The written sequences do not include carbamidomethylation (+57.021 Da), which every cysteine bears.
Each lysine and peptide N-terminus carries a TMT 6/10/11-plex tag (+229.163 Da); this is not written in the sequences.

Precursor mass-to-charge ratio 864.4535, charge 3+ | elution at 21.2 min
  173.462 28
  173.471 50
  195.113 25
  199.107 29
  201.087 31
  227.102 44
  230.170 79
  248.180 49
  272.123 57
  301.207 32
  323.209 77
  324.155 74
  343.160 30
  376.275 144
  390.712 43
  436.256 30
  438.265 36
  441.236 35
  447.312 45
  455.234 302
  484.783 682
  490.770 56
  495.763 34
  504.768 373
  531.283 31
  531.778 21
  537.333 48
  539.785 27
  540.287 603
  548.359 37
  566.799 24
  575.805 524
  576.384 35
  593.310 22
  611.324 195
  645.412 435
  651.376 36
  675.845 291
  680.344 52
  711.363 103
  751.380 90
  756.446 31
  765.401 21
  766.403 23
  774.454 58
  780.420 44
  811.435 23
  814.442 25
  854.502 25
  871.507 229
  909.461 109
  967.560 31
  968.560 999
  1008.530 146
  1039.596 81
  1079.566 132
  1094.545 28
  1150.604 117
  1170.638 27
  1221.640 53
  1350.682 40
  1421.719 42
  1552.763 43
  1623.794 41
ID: AHVNEEVAAAEAMAPPEPTAK
Certainty: confident, 99%
Mods: only the fixed ones | Mass error: -3.1 ppm | Share of listed intensity explained: 92% | Bonds covered: 20 of 20 | Protein: Pyruvate dehydrogenase E1 component subunit alpha, mitochondrial (CTHT_0069820, G0SHF3) | Position in protein: 363-383 | Neutral mass: 2590.339 Da
Assigned peaks:
  173.462 28 = ?
  173.471 50 = ?
  195.113 25 = internal-PP
  199.107 29 = internal-PT
  201.087 31 = internal-AE
  227.102 44 = internal-PE
  230.170 79 = cleaved tag
  248.180 49 = ?
  272.123 57 = internal-AAE
  301.207 32 = b(1)
  323.209 77 = y(4)(2+)
  324.155 74 = internal-PPE
  343.160 30 = internal-VNE
  376.275 144 = y(1)
  390.712 43 = b(5)(2+)
  436.256 30 = y(6)(2+)
  438.265 36 = b(2)
  441.236 35 = ?
  447.312 45 = y(2)
  455.234 302 = b(6)(2+)
  484.783 682 = y(7)(2+)
  490.770 56 = ?
  495.763 34 = b(7)-18(2+)
  504.768 373 = b(7)(2+)
  531.283 31 = b(8)-18(2+)
  531.778 21 = b(8)-17(2+)
  537.333 48 = b(3)
  539.785 27 = ?
  540.287 603 = b(8)(2+)
  548.359 37 = y(3)
  566.799 24 = b(9)-18(2+)
  575.805 524 = b(9)(2+)
  576.384 35 = ?
  593.310 22 = ?
  611.324 195 = b(10)(2+)
  645.412 435 = y(4)
  651.376 36 = b(4)
  675.845 291 = b(11)(2+)
  680.344 52 = ?
  711.363 103 = b(12)(2+)
  751.380 90 = ?
  756.446 31 = y(5)-18
  765.401 21 = ?
  766.403 23 = ?
  774.454 58 = y(5)
  780.420 44 = b(5)
  811.435 23 = ?
  814.442 25 = ?
  854.502 25 = ?
  871.507 229 = y(6)
  909.461 109 = b(6)
  967.560 31 = ?
  968.560 999 = y(7)
  1008.530 146 = b(7)
  1039.596 81 = y(8)
  1079.566 132 = b(8)
  1094.545 28 = ?
  1150.604 117 = b(9)
  1170.638 27 = y(9)
  1221.640 53 = b(10)
  1350.682 40 = b(11)
  1421.719 42 = b(12)
  1552.763 43 = b(13)
  1623.794 41 = b(14)

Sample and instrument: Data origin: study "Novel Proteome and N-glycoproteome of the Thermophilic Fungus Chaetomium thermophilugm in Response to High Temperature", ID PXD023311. Material from Thermochaetoides thermophila was analysed. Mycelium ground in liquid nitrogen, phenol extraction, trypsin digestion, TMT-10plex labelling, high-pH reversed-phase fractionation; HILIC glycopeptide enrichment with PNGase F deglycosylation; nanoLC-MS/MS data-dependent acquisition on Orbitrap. Sample details: strain: CGMCC 3.17990; material: mycelium; medium: CCM medium; time: 3 days growth; temperature: 30, 50 and 55 °C mixed in one TMT set; fraction: 6. The proteins had been digested by trypsin. Fragmentation by HCD; spectra measured on Q Exactive Plus.